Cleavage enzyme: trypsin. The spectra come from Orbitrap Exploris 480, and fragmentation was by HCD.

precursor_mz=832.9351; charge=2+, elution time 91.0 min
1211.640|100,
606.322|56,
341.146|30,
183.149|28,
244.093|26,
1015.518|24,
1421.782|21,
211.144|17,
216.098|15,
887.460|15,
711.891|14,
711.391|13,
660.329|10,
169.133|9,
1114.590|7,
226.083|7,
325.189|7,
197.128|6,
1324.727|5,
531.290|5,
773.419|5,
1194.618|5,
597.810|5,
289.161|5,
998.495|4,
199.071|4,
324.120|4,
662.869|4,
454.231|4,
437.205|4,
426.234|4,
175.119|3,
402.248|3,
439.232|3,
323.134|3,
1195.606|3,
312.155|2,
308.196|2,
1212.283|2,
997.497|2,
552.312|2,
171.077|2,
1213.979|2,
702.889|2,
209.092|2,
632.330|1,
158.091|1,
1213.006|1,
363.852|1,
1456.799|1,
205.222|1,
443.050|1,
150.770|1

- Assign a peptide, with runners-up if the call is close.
  NEPLPVQNIEEINR
Match probability: 0.99

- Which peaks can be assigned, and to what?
  158.091 = y1-NH3 | 169.133 = int PV-CO | 175.119 = y1 | 183.149 = int PL-CO | 197.128 = int PV | 211.144 = int PL | 216.098 = a2 | 226.083 = b2-H2O | 244.093 = b2 | 289.161 = y2 | 308.196 = int PLP | 323.134 = b3-H2O | 324.120 = b3-NH3 | 325.189 = int PVQ | 341.146 = b3 | 402.248 = y3 | 426.234 = a4 | 437.205 = b4-NH3 | 439.232 = int PVQN | 454.231 = b4 | 531.290 = y4 | 552.312 = int PVQNI | 597.810 = y10-NH3 2+ | 606.322 = y10 2+ | 660.329 = y5 | 662.869 = y11 2+ | 702.889 = y12-NH3 2+ | 711.391 = y12 2+ | 711.891 = y12 2+ M+1 | 773.419 = y6 | 887.460 = y7 | 997.497 = y8-H2O | 998.495 = y8-NH3 | 1015.518 = y8 | 1114.590 = y9 | 1194.618 = y10-NH3 | 1211.640 = y10 | 1324.727 = y11 | 1421.782 = y12

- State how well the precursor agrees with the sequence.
  +1.6 ppm, based on a calculated m/z of 832.9338.

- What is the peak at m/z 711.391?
  m/z 711.391 is y12 2+: the last 12 residues (PLPVQNIEEINR), charge 2+.

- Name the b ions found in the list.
  b2, b3 and b4.

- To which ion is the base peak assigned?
  The identity of the m/z 1211.640 peak is y10: the last 10 residues (PVQNIEEINR), charge 1+.